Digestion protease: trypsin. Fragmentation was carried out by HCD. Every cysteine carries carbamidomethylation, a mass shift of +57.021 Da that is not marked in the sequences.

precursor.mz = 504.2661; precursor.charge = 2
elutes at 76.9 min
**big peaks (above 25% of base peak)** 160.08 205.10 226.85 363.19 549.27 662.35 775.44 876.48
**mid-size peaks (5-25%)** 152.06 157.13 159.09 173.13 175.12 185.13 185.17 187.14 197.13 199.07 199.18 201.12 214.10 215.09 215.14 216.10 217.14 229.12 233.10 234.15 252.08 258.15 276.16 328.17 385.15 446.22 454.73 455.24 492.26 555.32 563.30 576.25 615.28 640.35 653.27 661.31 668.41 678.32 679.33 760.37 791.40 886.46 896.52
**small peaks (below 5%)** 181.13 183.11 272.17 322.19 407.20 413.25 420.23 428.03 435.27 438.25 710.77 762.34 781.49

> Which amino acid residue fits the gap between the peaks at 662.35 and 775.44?
Peak-to-peak difference 113.09; matches leucine or isoleucine (L/I), residue mass 113.08.

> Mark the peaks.
imm(W) (159.09), a2 (205.10), b2-H2O (215.09), b2 (233.10), y2-H2O (258.15), b3-H2O (328.17), y3 (363.19), int. ILW (413.25), y4 (549.27), y5 (662.35), y6 (775.44), y7 (876.48)

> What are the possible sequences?
MTILWSEK
Est. probability: 99%
Other possibilities: -

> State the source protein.
Formate acetyltransferase 1 (pflB, P09373), residues 372 to 379.

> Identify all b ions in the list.
b2.